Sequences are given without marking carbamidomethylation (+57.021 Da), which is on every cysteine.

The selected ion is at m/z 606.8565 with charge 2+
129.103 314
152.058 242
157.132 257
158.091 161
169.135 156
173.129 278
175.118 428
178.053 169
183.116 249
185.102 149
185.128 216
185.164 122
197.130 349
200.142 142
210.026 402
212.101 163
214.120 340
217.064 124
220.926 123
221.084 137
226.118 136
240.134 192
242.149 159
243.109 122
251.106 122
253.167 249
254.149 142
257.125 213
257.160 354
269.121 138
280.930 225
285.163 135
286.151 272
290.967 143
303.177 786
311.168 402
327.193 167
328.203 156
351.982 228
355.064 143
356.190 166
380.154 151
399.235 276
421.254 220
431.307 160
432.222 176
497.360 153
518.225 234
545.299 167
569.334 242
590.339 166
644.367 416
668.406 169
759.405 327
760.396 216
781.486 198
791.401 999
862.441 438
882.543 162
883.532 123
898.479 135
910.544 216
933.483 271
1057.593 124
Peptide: ALIRDVIEQR
Confidence: secure
Theoretical neutral mass: 1211.6986 Da; Precursor mass error: -0.1 ppm; Explained intensity: 30%; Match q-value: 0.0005; Organism: Chlamydomonas reinhardtii
Interpreted peaks:
m/z 175.118: y1
m/z 303.177: y2
m/z 432.222: y3
m/z 545.299: y4
m/z 644.367: y5
m/z 759.405: y6
m/z 185.128: b2
m/z 569.334: b5
m/z 668.406: b6
m/z 781.486: b7
m/z 910.544: b8
m/z 158.091: y1-NH3
m/z 285.163: y2-H2O
m/z 286.151: y2-NH3
m/z 898.479: y7-NH3
m/z 157.132: a2
m/z 882.543: a8

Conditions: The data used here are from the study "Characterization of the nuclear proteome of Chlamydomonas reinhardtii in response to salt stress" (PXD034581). The biological source of the sample is Chlamydomonas reinhardtii. The study examines how the green alga Chlamydomonas reinhardtii adapts to moderate salt stress, which raises neutral lipid content without slowing growth. Exponential-phase cultures were given 0.1 M NaCl or plain TAP medium for 24 hours, and the nuclear proteome was compared in three biological replicates per condition. Recorded for this sample: strain: CC-503 cw92 mt+; material: cells; extract: nuclear proteins; medium: TAP medium; time: 24 h. Digestion protease: trypsin. The instrument in this experiment was maXis.